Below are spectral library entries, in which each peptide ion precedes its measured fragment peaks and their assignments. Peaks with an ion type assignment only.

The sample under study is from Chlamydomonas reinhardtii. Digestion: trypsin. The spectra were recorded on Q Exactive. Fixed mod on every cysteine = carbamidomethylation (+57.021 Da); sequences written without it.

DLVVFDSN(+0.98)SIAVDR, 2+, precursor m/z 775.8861
BEGIN PEAKS
229.1210 [217] (b2)
427.2550 [460] (b4)
573.3380 [516] (y5)
660.3710 [120] (y6)
862.4240 [607] (y8)
977.4440 [412] (y9)
1107.4990 [147] (y10-NH3)
1124.5060 [1000] (y10)
1223.5800 [519] (y11)
END PEAKS
Probability correct: 95%